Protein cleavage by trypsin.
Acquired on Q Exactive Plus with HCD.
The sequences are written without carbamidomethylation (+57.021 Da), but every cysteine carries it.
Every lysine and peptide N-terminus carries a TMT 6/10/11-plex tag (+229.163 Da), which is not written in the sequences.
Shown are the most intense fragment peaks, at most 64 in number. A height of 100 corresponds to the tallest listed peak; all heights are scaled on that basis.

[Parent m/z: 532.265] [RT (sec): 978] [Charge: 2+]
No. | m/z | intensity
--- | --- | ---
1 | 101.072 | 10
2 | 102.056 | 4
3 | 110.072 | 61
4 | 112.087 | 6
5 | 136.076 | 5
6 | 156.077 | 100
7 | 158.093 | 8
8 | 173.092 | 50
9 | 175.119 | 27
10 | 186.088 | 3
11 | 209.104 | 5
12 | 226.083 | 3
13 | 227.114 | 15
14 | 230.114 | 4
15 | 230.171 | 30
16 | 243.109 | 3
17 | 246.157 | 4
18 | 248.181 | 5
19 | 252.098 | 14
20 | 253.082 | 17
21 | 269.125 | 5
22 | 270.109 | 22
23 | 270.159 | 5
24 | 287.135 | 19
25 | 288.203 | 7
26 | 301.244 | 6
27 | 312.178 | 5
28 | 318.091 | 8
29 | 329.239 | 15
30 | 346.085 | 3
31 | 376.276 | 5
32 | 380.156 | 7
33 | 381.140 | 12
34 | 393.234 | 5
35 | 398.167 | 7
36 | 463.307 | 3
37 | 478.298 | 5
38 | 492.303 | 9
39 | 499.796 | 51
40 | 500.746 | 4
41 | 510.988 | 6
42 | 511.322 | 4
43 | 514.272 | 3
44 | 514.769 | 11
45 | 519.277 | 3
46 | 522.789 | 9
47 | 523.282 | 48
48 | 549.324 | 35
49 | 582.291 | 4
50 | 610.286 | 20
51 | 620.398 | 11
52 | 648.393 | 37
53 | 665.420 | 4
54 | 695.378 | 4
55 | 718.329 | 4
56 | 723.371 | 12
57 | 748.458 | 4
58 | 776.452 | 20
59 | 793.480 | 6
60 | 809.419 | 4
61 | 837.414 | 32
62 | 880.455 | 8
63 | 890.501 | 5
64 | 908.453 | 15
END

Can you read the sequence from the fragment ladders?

From precursor m/z 532.265 and charge 2+, the neutral mass comes to 1062.515 Da.

b ladder (N-terminus first), start = proton (1.007):
b1 393.234: +392.227 = Y with the terminal +229.16
b3 610.286: +217.052 = a mass that would fit C(+57.02) + G
b4 723.371: +113.085 = L/I
b5 837.414: +114.043 = N
b6 908.453: +71.039 = A
Remaining mass between the last b ion and MH+ - H2O: 137.06 = H

From these steps alone: Y<gap 217.052>LNAH. Read L as L or I.

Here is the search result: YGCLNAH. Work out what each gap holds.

217.052 Da is GC[+57.0215], whose residues add up to 217.052.
Peptide mass: 1062.512 Da (calculated).

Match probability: 95%
Assigned peaks:
- imm(H), 110.07
- imm(Y), 136.08
- y1+, 156.08
- y2-H2O+, 209.10
- y2+, 227.11
- tag ion, 230.17
- b1+, 393.23
- a3+, 582.29
- b3+, 610.29
- a4+, 695.38
- b4+, 723.37
- a5+, 809.42
- b5+, 837.41
- a6+, 880.46
- b6+, 908.45